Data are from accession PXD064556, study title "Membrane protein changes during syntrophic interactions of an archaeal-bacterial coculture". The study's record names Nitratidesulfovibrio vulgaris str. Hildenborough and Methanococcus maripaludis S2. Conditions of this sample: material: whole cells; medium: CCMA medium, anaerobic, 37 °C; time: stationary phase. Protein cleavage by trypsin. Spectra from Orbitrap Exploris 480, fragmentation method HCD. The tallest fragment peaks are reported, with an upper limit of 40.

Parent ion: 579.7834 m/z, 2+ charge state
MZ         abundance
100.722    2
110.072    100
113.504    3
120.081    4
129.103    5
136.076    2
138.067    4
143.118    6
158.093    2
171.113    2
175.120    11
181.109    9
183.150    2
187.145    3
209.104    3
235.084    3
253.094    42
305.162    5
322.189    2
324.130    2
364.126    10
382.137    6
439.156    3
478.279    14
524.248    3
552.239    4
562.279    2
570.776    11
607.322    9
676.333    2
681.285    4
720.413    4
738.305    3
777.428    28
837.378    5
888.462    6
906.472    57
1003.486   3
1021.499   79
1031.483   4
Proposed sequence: HDEGLEGVFR, 0.99
Mods: none | Molecular formula: C50H75N15O17 | Error: +4.9 ppm | Backbone bonds with an ion: 9 of 9 | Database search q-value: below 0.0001 | Source protein: DNA-directed RNA polymerase subunit beta (rpoB, Q727C7) | Position in protein: 41-50 | Taxon: Nitratidesulfovibrio vulgaris | Observed mass: 1157.552 Da
Labelled peaks:
immonium H	110.072
immonium F	120.081
GL-CO internal	143.118
y1-NH3	158.093
GL internal	171.113
y1	175.120
b2-H2O	235.084
b2	253.094
y2-NH3	305.162
y2	322.189
b3-H2O	364.126
b3	382.137
b4	439.156
y4	478.279
a5	524.248
b5	552.239
prec-H2O 2+	570.776
y5	607.322
b6	681.285
y6	720.413
b7	738.305
y7	777.428
b8	837.378
y8-H2O	888.462
y8	906.472
y9-H2O	1003.486
y9	1021.499